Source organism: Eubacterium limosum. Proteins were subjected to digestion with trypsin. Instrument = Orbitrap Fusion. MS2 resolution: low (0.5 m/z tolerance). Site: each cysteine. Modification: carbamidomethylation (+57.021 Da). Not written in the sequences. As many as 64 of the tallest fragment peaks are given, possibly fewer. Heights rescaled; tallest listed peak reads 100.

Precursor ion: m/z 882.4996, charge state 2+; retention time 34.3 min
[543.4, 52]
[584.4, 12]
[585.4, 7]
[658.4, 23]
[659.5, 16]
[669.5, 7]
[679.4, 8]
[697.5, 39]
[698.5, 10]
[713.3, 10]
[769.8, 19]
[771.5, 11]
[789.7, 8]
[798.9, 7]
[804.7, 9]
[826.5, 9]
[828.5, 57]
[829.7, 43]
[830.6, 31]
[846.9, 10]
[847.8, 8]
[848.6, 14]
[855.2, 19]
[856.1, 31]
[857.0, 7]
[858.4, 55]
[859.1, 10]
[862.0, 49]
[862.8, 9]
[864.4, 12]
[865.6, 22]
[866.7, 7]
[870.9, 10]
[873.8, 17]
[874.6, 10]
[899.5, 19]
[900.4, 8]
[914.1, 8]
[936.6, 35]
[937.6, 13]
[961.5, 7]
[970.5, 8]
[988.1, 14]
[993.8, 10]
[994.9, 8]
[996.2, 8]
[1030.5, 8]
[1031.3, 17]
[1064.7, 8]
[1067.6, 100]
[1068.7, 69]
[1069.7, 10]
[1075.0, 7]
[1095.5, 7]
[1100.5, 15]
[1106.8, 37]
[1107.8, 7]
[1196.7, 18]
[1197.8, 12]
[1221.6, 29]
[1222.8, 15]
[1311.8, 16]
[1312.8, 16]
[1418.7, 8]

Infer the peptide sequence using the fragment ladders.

Precursor (2+) at m/z 882.4996: neutral mass 1762.985 Da.

y series from the C-terminal end, starting value H2O + H+ (19.018):
y ion 543.4: +524.4 = a gap that this step does not resolve
y ion 658.4: +115.0 = D
y ion 771.5: +113.1 = L/I
y ion 828.5: +57.0 = G
y ion 899.5: +71.0 = A
y ion 970.5: +71.0 = A
y ion 1067.6: +97.1 = P
y ion 1196.7: +129.1 = E
y ion 1311.8: +115.1 = D
Spacing between the final y ion and MH+: 452.2 = a gap that this step does not resolve

The b series goes from the N-terminus, and its starting value is a proton (1.007):
b ion 697.5: +696.5 = a gap that this step does not resolve
b ion 865.6: +168.1 = a gap that fits A + P (order open)
b ion 936.6: +71.0 = A
b ion 1106.8: +170.2 = a gap that fits A + V, or G + L/I (order open)
b ion 1221.6: +114.8 = D
Subtract the last b ion from the whole peptide (MH+, less water): 524.4 = a gap that this step does not resolve

Putting the steps together: <452.2>DEPAAGLD<524.4>. This is not a full sequence. L = Leu or Ile.

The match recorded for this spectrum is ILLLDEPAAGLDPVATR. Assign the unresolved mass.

452.2: ILLL, 452.336 by calculation
524.4: PVATR, 524.307 by calculation
The whole peptide comes to 1762.983 Da, against 1762.985 measured.

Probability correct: 0.99
Assignments: 543.4 -> y5; 658.4 -> y6; 771.5 -> y7; 828.5 -> y8; 899.5 -> y9; 970.5 -> y10; 1067.6 -> y11; 1196.7 -> y12; 1311.8 -> y13; 697.5 -> b6; 865.6 -> b8; 936.6 -> b9; 1106.8 -> b11; 1221.6 -> b12; 679.4 -> b6-H2O; 669.5 -> a6; 873.8 -> precursor-H2O 2+; 698.5 -> b6 M+1; 866.7 -> b8 M+1; 900.4 -> y9 M+1; 937.6 -> b9 M+1; 1068.7 -> y11 M+1; 1107.8 -> b11 M+1; 1197.8 -> y12 M+1; 1222.8 -> b12 M+1; 1312.8 -> y13 M+1